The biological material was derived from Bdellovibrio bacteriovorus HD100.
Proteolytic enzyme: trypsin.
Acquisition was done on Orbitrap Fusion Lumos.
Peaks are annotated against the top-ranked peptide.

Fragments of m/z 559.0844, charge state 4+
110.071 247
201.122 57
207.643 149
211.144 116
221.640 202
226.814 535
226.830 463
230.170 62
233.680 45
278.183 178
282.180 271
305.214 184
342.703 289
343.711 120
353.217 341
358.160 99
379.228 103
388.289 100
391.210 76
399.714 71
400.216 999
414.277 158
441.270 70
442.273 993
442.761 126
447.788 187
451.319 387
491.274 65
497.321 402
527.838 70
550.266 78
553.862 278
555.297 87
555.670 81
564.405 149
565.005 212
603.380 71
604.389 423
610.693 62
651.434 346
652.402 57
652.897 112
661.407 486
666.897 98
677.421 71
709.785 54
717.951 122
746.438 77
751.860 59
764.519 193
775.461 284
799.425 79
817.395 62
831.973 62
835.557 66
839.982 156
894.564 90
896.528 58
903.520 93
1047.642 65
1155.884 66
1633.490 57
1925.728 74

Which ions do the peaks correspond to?
110.07 imm H, 201.12 internal SL, 221.64 b1++, 278.18 b2++, 305.21 cleaved tag, 342.70 b3++, 358.16 internal LED, 391.21 b4-H2O++, 400.22 b4++, 414.28 a1, 441.27 y9+++, 442.27 b1, 447.79 y5++, 497.32 y6++, 553.86 y7++, 555.30 b7-H2O++, 604.39 y8++, 652.40 y9-H2O++, 652.90 y9-NH3++, 661.41 y9++, 677.42 y3-NH3, 717.95 y10++, 775.46 y11++, 799.43 b4, 839.98 y12++, 894.56 y5, 896.53 y13++

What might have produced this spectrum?
[TMTpro]-HLEDLNTLVSLSK[TMTpro]R
Confidence in the match: 0.99
Competing matches: none found

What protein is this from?
Glycine--tRNA ligase (glyQS, Q6MNT9), residues 5 to 18.